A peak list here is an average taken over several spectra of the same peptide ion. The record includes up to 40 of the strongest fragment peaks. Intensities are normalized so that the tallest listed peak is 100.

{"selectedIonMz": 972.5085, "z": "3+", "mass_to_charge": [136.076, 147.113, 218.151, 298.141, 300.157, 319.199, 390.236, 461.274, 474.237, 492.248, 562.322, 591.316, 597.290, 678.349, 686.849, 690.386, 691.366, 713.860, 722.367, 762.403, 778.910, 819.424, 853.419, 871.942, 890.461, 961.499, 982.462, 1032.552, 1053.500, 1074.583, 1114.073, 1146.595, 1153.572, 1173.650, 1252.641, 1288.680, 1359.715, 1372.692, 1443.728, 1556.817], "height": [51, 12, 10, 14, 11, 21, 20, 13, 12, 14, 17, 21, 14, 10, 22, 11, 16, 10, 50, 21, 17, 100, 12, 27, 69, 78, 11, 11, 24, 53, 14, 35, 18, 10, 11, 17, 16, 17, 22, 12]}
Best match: AGYSLVVADRNPEAIADVIAAGAETAATAK
Confidence: 99%
Modified residues: none; Theoretical neutral mass: 2914.5036 Da; Matched intensity: 89%; Order taken from the database: A1-L5, A8-R10, P12-E13
Explained peaks:
immonium Y 136.076
y1 147.113
y2 218.151
int. PEA 298.141
int. IAD 300.157
y3 319.199
y4 390.236
y5 461.274
b5-H2O 474.237
b5 492.248
y6 562.322
b6 591.316
int. PEAIAD 597.290
b13++ 686.849
b7 690.386
y7 691.366
b14-NH3++ 713.860
b14++ 722.367
y8 762.403
b15++ 778.910
y9 819.424
b17++ 871.942
y10 890.461
y11 961.499
b10 1032.552
y12 1074.583
b11 1146.595
y13 1173.650
y14 1288.680
y15 1359.715
b13 1372.692
b14 1443.728
b15 1556.817

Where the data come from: The sample comes from Escherichia coli. MS2 fragmentation method: HCD.